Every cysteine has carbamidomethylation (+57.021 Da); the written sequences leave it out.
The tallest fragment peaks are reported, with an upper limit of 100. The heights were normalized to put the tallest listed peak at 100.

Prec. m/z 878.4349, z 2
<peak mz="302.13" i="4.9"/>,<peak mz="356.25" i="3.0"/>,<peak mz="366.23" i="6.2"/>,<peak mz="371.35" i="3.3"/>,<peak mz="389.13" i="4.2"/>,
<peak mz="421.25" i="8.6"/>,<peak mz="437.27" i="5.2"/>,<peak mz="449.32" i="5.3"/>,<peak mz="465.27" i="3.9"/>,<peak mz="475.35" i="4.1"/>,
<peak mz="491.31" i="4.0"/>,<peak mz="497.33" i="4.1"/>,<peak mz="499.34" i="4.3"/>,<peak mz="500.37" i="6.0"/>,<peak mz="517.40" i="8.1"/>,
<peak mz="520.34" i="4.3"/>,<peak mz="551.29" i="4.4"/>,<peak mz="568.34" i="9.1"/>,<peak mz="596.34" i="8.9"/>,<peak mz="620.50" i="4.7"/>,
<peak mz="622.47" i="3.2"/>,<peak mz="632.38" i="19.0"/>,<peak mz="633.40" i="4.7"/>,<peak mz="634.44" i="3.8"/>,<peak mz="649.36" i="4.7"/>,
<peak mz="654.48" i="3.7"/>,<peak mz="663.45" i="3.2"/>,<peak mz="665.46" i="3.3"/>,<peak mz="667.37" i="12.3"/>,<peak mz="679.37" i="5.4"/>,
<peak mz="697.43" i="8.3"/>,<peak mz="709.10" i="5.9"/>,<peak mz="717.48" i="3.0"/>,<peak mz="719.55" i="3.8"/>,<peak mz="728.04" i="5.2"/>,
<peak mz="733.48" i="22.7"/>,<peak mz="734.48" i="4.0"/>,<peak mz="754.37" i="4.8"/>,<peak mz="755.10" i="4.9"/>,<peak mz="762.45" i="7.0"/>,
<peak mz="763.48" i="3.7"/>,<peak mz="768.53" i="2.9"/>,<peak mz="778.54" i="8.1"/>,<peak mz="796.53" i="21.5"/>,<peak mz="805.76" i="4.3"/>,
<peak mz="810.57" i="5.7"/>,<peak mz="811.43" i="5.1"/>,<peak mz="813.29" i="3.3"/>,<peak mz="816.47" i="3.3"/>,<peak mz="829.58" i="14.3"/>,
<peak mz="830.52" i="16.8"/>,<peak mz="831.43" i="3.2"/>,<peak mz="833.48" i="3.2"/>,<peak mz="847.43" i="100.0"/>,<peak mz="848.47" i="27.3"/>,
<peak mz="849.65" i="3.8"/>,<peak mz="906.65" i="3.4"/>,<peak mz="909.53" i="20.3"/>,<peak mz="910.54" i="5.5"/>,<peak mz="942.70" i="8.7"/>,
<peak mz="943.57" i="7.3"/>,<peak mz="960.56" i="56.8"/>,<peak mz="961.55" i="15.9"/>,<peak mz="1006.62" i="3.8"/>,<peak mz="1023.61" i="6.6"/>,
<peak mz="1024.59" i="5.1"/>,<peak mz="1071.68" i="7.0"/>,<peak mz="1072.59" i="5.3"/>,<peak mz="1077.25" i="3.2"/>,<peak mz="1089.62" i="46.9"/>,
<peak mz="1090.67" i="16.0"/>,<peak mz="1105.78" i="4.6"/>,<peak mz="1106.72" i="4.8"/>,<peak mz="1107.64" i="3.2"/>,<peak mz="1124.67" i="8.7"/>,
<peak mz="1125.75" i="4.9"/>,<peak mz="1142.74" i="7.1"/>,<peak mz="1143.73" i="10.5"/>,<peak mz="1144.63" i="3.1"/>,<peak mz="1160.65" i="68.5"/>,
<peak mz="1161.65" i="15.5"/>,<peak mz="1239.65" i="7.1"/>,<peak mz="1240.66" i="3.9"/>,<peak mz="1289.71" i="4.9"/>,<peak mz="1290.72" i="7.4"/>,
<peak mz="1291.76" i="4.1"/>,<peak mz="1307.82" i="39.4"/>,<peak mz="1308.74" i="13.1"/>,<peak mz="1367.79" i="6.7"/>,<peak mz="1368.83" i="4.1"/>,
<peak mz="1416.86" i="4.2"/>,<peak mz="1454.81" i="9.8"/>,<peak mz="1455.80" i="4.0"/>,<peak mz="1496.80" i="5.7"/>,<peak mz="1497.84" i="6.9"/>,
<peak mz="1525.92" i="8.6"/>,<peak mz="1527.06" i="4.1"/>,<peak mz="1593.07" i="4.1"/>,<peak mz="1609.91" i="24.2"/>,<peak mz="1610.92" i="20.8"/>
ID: MVAFFAELNTDQEIK - 99%
Modifications: none
Error: +0.2 ppm
Share of listed intensity explained: 78%
Bonds covered: 13 of 14
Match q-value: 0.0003
Source protein: Surface lipoprotein (p65, Q5ZZN0)
Protein's organism: Mesomycoplasma hyopneumoniae
Measured neutral mass: 1754.855 Da
Stretches of unproven order: M1-V2
Assignments: 517.40 (y4+) | 632.38 (y5+) | 733.48 (y6+) | 847.43 (y7+) | 960.56 (y8+) | 1089.62 (y9+) | 1160.65 (y10+) | 1307.82 (y11+) | 654.48 (y11++) | 1454.81 (y12+) | 1525.92 (y13+) | 302.13 (b3+) | 449.32 (b4+) | 596.34 (b5+) | 667.37 (b6+) | 796.53 (b7+) | 909.53 (b8+) | 1023.61 (b9+) | 1124.67 (b10+) | 1239.65 (b11+) | 1367.79 (b12+) | 1496.80 (b13+) | 1609.91 (b14+) | 371.35 (y3-H2O+) | 499.34 (y4-H2O+) | 500.37 (y4-NH3+) | 829.58 (y7-H2O+) | 830.52 (y7-NH3+) | 1071.68 (y9-H2O+) | 1289.71 (y11-H2O+) | 1290.72 (y11-NH3+) | 649.36 (b6-H2O+) | 778.54 (b7-H2O+) | 1006.62 (b9-NH3+) | 421.25 (a4+) | 568.34 (a5+) | 633.40 (y5+ 13C) | 734.48 (y6+ 13C) | 831.43 (y7-NH3+ 13C) | 848.47 (y7+ 13C) | 910.54 (b8+ 13C) | 961.55 (y8+ 13C) | 1024.59 (b9+ 13C) | 1090.67 (y9+ 13C) | 1125.75 (b10+ 13C) | 1161.65 (y10+ 13C) | 1240.66 (b11+ 13C) | 1291.76 (y11-NH3+ 13C) | 1308.74 (y11+ 13C) | 1368.83 (b12+ 13C) | 1455.80 (y12+ 13C) | 1527.06 (y13+ 13C) | 1610.92 (b14+ 13C)

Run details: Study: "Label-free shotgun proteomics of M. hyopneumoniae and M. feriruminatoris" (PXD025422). Species in the dataset: Mesomycoplasma hyopneumoniae 232 and Mycoplasma feriruminatoris. The sample: strain: 232; material: cells; medium: Hayflick medium without glucose with 0.5% sodium pyruvate; time: 48 h growth. Digested with trypsin. The instrument in this experiment was LTQ Orbitrap Velos; ions were fragmented by CID. Fragment tolerance: 0.5 m/z.